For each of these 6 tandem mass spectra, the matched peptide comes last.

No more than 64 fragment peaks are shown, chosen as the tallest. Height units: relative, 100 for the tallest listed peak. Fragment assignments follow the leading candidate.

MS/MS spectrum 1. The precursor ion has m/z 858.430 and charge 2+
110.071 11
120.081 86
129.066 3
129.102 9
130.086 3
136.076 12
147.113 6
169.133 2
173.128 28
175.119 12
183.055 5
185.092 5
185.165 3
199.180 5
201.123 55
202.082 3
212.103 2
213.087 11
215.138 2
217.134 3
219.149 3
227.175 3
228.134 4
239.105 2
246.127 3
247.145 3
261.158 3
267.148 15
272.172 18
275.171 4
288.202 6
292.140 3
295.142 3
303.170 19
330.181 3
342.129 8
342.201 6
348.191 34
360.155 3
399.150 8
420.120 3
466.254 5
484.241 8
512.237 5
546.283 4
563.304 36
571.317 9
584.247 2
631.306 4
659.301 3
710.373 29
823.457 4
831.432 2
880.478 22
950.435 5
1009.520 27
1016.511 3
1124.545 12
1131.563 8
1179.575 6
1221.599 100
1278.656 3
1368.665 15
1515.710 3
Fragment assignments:
175.12	y1+
272.17	y2+
466.25	y4+
563.30	y5+
710.37	y6+
823.46	y7+
880.48	y8+
1009.52	y9+
1124.55	y10+
1221.60	y11+
1368.67	y12+
201.12	b2+
348.19	b3+
546.28	y5-NH3+
330.18	b3-H2O+
173.13	a2+
185.09	PD-CO internal
213.09	PD internal
261.16	LF internal
267.15	FF-CO internal
292.14	PGH internal
295.14	FF internal
342.13	PDE internal
360.16	FPD internal
399.15	PDEG internal
512.24	PDEGI internal
659.30	PDEGIF internal
110.07	imm H
120.08	imm F
Putative peptide: SLFFPDEGIFPGHPR
Posterior probability: 99%
PTMs: none
Cleavages seen: 12 of 14
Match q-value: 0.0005
Neutral mass: 1714.845 Da
Residues whose order the peaks leave open: S1-L2, G12-H13

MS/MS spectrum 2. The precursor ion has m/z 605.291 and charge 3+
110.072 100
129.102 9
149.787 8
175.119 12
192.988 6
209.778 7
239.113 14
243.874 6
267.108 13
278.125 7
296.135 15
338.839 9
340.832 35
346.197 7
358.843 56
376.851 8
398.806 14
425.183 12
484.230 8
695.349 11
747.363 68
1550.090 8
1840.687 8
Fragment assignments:
175.12	y1+
747.36	y7+
695.35	y13++
296.14	b3+
484.23	y9-H2O++
278.13	b3-H2O+
239.11	HT internal
267.11	HE internal
110.07	imm H
Putative peptide: SAHEPGLHHTPASSTER
Posterior probability: 90%
PTMs: none
Cleavages seen: 4 of 16
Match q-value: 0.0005
Neutral mass: 1812.851 Da
Residues whose order the peaks leave open: S1-H3, P5-T10, P11-E16

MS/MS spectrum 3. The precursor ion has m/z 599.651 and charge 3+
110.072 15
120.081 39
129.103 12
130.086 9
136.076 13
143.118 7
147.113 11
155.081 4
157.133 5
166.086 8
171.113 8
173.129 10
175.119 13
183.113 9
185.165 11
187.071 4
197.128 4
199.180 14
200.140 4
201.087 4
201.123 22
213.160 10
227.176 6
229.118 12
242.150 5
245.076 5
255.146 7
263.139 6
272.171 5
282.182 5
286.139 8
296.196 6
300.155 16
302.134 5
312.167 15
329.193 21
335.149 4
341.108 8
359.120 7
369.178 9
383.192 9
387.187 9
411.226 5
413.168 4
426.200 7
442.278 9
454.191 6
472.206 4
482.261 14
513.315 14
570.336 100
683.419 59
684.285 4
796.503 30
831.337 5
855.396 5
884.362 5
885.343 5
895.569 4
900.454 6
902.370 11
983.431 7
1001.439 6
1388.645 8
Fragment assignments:
175.12	y1+
272.17	y2+
329.19	y3+
442.28	y4+
513.32	y5+
570.34	y6+
683.42	y7+
796.50	y8+
895.57	y9+
245.08	b2+
359.12	b3+
472.21	b4+
831.34	b7+
902.37	b8+
1001.44	b9+
255.15	y2-NH3+
312.17	y3-NH3+
341.11	b3-H2O+
454.19	b4-H2O+
684.29	b6-H2O+
884.36	b8-H2O+
885.34	b8-NH3+
983.43	b9-H2O+
143.12	AV-CO internal
155.08	GP internal
171.11	AV internal
185.17	VI-CO internal
199.18	II-CO internal
201.09	EA internal
213.16	VI internal
227.18	II internal
242.15	IGA internal
300.16	EAV internal
302.13	TEA internal
Putative peptide: EDNIETEAVIIGAIGPR
Posterior probability: 99%
PTMs: none
Cleavages seen: 13 of 16
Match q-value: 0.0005
Neutral mass: 1795.931 Da
Residues whose order the peaks leave open: E1-D2, E5-E7

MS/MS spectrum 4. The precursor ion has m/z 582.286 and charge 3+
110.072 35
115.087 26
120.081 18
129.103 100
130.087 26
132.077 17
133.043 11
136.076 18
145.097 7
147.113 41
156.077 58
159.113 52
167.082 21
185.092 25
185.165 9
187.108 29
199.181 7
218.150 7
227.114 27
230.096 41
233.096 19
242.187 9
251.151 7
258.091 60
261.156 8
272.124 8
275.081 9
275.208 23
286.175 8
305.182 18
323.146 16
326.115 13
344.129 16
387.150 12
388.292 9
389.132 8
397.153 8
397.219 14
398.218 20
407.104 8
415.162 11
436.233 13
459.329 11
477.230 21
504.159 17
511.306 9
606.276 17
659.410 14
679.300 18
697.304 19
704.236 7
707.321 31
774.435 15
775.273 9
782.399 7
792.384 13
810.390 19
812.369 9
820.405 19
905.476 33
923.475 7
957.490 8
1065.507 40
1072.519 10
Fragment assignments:
147.11	y1+
261.16	y2+
398.22	y3+
957.49	y8+
1072.52	y9+
275.08	b2+
129.10	y1-H2O+
130.09	y1-NH3+
110.07	imm H
120.08	imm F
133.04	imm C(cam)
Putative peptide: NC(+57.02)SVVIDGQNFLHNK
Posterior probability: 90%
PTMs: carbamidomethylation on C2
Cleavages seen: 6 of 14
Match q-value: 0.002
Neutral mass: 1743.836 Da
Residues whose order the peaks leave open: N1-C2, S3-I6, G8-L12

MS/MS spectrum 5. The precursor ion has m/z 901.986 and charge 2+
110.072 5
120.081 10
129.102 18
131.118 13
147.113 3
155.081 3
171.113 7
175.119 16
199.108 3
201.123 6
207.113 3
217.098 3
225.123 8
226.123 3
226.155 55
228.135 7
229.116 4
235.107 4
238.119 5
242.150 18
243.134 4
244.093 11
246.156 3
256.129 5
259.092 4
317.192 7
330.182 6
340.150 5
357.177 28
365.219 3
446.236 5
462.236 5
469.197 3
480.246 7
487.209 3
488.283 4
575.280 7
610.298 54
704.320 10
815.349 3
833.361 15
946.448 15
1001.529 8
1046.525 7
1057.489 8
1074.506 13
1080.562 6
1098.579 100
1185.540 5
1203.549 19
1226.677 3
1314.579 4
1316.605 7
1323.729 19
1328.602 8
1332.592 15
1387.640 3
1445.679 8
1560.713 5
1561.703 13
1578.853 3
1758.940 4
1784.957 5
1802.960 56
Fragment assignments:
175.12	y1+
488.28	y4+
1001.53	y9+
1098.58	y10+
1226.68	y11+
1323.73	y12+
1578.85	y15+
225.12	b2+
480.25	b5+
1080.56	y10-H2O+
207.11	b2-H2O+
462.24	b5-H2O+
1802.96	p+
238.12	GPT-H2O internal
256.13	GPT internal
Putative peptide: (-17.03)-QLGPTPKPPLSSELAER
Posterior probability: 90%
PTMs: cyclisation to pyroglutamate on the N-terminus
Cleavages seen: 7 of 16
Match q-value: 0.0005
Neutral mass: 1801.957 Da
Residues whose order the peaks leave open: Q1-L2, G3-T5, P9-E13, L14-E16

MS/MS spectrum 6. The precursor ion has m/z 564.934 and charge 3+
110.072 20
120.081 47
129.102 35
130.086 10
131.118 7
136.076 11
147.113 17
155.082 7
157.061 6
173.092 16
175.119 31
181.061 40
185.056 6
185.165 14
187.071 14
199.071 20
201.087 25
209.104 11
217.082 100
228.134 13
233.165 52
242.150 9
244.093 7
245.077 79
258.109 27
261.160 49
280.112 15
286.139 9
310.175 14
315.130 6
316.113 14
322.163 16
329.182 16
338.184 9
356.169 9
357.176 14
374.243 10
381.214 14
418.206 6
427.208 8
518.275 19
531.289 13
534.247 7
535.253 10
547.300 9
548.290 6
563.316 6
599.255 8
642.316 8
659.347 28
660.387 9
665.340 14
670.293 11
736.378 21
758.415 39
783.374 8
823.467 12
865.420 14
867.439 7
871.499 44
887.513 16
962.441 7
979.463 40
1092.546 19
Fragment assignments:
147.11	y1+
310.18	y2+
381.21	y3+
518.28	y4+
665.34	y5+
736.38	y6+
865.42	y7+
979.46	y8+
1092.55	y9+
245.08	b2+
316.11	b3+
129.10	y1-H2O+
130.09	y1-NH3+
962.44	y8-NH3+
217.08	a2+
258.11	AEG internal
286.14	EGV internal
315.13	NEA internal
357.18	INE internal
427.21	AFHA internal
110.07	imm H
120.08	imm F
136.08	imm Y
Putative peptide: DEAEGVINEAFHAYK
Posterior probability: 99%
PTMs: none
Cleavages seen: 11 of 14
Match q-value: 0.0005
Neutral mass: 1691.780 Da
Residues whose order the peaks leave open: D1-E2, E4-V6

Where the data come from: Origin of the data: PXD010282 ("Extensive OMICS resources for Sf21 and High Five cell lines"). Species listed for the study: Spodoptera frugiperda and Trichoplusia ni. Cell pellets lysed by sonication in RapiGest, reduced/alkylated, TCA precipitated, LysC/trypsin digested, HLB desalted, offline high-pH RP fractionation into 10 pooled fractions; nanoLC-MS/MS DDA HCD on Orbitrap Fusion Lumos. The digesting enzyme was trypsin. Charge deconvolution was applied to those fragments whose charge was readable.